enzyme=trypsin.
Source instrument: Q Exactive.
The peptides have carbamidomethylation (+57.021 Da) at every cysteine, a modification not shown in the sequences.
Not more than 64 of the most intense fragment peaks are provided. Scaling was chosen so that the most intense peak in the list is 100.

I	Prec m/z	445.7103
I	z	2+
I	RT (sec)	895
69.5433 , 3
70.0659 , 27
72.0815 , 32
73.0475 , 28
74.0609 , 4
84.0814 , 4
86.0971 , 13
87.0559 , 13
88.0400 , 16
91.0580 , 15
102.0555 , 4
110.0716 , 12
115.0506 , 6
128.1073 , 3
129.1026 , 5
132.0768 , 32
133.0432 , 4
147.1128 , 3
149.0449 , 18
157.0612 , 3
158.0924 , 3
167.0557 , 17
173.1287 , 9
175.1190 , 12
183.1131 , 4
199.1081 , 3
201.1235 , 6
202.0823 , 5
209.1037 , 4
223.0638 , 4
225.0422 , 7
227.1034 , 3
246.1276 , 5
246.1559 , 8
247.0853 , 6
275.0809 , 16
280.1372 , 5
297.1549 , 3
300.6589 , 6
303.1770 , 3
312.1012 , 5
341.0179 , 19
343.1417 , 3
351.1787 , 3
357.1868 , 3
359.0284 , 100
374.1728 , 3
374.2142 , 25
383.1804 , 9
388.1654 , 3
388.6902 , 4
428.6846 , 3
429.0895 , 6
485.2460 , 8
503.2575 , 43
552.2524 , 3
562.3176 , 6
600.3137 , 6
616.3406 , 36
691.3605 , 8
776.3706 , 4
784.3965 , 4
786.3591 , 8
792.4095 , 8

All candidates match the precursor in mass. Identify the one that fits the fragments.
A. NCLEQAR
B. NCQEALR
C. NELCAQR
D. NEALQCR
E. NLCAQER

A, i.e. NCLEQAR. The matched b and y ions number 9 for A, 5 for B, 5 for C, 3 for D and 5 for E.

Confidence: 99%
Interpreted peaks: 175.12 y1, 246.16 y2, 374.21 y3, 503.26 y4, 616.34 y5, 776.37 y6, 388.69 y6^2, 275.08 b2, 388.17 b3, 158.09 y1-NH3, 357.19 y3-NH3, 485.25 y4-H2O, 87.06 a1, 247.09 a2, 86.10 L/I immonium, 102.06 E immonium, 133.04 C(cam) immonium